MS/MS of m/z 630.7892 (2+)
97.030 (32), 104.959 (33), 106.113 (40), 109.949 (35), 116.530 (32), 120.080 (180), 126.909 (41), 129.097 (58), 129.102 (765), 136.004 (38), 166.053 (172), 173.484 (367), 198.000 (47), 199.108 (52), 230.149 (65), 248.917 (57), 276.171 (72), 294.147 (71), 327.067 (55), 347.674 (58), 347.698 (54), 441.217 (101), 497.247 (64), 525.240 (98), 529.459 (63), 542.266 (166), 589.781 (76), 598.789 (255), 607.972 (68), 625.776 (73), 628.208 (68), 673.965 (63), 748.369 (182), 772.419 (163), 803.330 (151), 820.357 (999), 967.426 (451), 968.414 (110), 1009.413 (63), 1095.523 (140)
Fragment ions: 166.053 = y1; 294.147 = y2; 441.217 = y3; 542.266 = b4; 820.357 = b6; 967.426 = b7; 1095.523 = b8; 230.149 = y2-CH4SO; 525.240 = b4-NH3; 803.330 = b6-NH3; 598.789 = precursor-CH4SO 2+; 276.171 = internal FK; 120.080 = immonium F
Putative IDs:
1. RQQEYDFKM[Oxidation] - 0.98
Mods: oxidation on M9; Monoisotopic mass: 1259.5605 Da; Precursor mass error: +2.7 ppm; Intensity explained: 51%; Source protein: Lamin-B2 (LMNB2, Q03252); Species: Homo sapiens

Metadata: The sample was prepared from Homo sapiens. Recorded for this sample: run type: fraction series; strain: SK-N-MC expressing HLA-A*02:01; material: cells; health: Ewing sarcoma; treatment: interferon gamma; dose: 100 IU/mL; time: 24 h; extract: HLA class I peptides (bb7.2 immunoprecipitation); fraction: 8. Sample preparation did not include digestion with a protease. The instrument in this experiment was Orbitrap Fusion; ions were fragmented by HCD.